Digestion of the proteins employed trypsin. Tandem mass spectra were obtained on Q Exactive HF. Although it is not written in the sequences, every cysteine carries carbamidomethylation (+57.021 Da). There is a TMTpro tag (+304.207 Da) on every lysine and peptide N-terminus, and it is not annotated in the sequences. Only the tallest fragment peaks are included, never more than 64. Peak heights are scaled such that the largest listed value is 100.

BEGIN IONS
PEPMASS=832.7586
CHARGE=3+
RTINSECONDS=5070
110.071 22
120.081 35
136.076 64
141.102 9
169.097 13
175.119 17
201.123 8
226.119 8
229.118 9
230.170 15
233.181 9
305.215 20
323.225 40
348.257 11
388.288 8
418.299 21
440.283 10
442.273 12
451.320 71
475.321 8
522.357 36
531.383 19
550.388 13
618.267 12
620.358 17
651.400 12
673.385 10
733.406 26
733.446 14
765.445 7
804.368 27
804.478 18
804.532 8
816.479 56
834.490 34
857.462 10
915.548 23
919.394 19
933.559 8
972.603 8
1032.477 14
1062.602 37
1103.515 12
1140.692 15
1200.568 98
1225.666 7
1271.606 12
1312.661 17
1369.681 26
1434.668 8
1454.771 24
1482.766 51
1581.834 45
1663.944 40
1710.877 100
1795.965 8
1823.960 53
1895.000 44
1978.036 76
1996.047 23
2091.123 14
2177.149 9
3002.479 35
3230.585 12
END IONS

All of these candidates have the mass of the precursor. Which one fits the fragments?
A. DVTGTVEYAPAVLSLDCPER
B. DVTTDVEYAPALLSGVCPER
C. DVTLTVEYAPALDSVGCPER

C.

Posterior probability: 99%
Annotated peaks: 136.076 is imm. Y, 175.119 is y1, 305.215 is whole tag, 618.267 is y5, 620.358 is b3, 733.446 is b4, 804.368 is y7, 816.479 is b5-18, 834.490 is b5, 915.548 is b6-18, 919.394 is y8, 933.559 is b6, 1032.477 is y9, 1062.602 is b7, 1103.515 is y10, 1200.568 is y11, 1225.666 is b8, 1271.606 is y12, 1434.668 is y13